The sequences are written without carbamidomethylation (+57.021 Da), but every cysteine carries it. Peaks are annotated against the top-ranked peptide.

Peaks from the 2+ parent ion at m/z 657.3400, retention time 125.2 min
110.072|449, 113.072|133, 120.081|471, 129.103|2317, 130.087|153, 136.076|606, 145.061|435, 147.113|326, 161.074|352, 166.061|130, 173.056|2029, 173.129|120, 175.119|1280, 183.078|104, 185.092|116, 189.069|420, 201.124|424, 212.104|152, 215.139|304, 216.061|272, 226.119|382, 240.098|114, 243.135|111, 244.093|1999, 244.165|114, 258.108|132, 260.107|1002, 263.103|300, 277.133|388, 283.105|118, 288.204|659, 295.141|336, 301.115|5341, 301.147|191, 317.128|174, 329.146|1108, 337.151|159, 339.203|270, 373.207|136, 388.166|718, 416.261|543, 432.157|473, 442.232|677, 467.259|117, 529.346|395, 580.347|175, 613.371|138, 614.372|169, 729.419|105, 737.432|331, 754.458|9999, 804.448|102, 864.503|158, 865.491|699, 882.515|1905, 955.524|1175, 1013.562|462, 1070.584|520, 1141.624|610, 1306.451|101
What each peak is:
175.119: y1 +R
288.204: y2 +I
416.261: y3 +Q
529.346: y4 +L
754.458: y6 +PQ
882.515: y7 +Q
1013.562: y8 +M
1070.584: y9 +G
1141.624: y10 +A
173.056: b1 +[Carbamyl]-E
244.093: b2 +A
301.115: b3 +G
432.157: b4 +M
737.432: y6-NH3
865.491: y7-NH3
283.105: b3-H2O
145.061: a1
161.074: internal GM-CO
189.069: internal GM
226.119: internal QP
260.107: internal MQ
317.128: internal GMQ
339.203: internal PQL
388.166: internal AGMQ
467.259: internal QPQL
580.347: internal PQLQI
Candidates:
1) [Carbamyl]-EAGMQPQLQIR: 90%
Calculated monoisotopic mass: 1312.6558 Da; Species: Homo sapiens; Order not shown by the fragments: P6-Q7

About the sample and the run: Sampled organism(s): Homo sapiens. The sample: strain: HEK293T; material: cells; method: Q Exactive, data-dependent MS/MS. Digest: trypsin. Spectra were acquired by HCD fragmentation.